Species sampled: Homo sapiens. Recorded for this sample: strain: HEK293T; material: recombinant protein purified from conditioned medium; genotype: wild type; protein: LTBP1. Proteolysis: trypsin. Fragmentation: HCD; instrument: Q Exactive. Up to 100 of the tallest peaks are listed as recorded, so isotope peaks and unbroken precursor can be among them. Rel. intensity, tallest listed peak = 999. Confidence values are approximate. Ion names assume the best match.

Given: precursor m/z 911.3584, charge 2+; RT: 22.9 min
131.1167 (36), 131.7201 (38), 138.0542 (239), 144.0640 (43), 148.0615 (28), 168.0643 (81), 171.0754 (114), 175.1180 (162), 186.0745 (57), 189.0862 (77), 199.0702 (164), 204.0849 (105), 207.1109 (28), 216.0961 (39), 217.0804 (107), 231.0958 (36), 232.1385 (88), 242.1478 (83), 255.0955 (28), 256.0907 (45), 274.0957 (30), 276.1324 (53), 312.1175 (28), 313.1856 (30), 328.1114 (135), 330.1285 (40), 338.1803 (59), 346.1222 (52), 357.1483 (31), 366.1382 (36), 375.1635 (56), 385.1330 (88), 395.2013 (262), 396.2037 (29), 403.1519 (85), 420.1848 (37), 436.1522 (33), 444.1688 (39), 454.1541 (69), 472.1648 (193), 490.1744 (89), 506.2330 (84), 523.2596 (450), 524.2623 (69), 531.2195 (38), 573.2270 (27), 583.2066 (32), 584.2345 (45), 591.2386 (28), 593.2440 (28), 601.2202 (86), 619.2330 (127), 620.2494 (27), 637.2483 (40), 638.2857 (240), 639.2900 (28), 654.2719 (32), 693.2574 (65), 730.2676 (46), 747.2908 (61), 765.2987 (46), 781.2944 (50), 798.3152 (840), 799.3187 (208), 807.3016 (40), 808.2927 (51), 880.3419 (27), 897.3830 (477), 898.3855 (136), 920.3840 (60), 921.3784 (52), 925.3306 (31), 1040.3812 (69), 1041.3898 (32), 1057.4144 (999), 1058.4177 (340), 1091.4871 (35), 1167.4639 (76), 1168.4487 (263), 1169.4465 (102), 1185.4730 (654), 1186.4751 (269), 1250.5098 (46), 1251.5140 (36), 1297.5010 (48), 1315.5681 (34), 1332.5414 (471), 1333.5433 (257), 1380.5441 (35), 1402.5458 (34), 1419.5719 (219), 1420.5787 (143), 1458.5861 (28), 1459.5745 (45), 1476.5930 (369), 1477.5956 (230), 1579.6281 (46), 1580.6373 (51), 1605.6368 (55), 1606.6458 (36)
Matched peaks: y(1) +R 175.1180, y(2) +Y 338.1803, y(3) +G 395.2013, y(4) +Q 523.2596, y(5) +D 638.2857, y(6) +C(+57.02) 798.3152, y(7) +V 897.3830, y(8) +C(+57.02) 1057.4144, y(9) +Q 1185.4730, y(9) 2+ 593.2440, y(10) +F 1332.5414, y(11) +S 1419.5719, y(12) +G 1476.5930, y(13) +E 1605.6368, b(2) +N(+0.98)T 217.0804, b(3) +E 346.1222, b(5) +GS 490.1744, b(6) +F 637.2483, b(7) +Q 765.2987, b(8) +C(+57.02) 925.3306, y(4)-NH3 506.2330, y(6)-NH3 781.2944, y(8)-NH3 1040.3812, y(9)-H2O 1167.4639, y(9)-NH3 1168.4487, y(9)-H2O 2+ 584.2345, y(11)-NH3 1402.5458, y(12)-H2O 1458.5861, y(12)-NH3 1459.5745, b(2)-H2O 199.0702, b(3)-H2O 328.1114, b(4)-H2O 385.1330, b(5)-H2O 472.1648, b(6)-H2O 619.2330, b(7)-H2O 747.2908, a(2) 189.0862, internal TE 231.0958, internal FQ 276.1324, internal GSFQ 420.1848, y(3) iso1 396.2037, y(4) iso1 524.2623, y(5) iso1 639.2900, y(6) iso1 799.3187, y(7) iso1 898.3855, y(8)-NH3 iso1 1041.3898, y(8) iso1 1058.4177, y(9)-NH3 iso1 1169.4465, y(9) iso1 1186.4751, y(10) iso1 1333.5433, y(11) iso1 1420.5787, y(12) iso1 1477.5956, y(13) iso1 1606.6458
Candidate: N(+0.98)TEGSFQC(+57.02)VC(+57.02)DQGYR (confidence 99%)
Modified residues: deamidation on N1, carbamidomethylation on C8 and carbamidomethylation on C10
Molecular formula: C73H108N22O29S2
Matched intensity: 79%
Bonds covered: 13 of 14
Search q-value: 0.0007
Species: Homo sapiens
Observed mass: 1820.702 Da
Residues the ladder does not order: N1-T2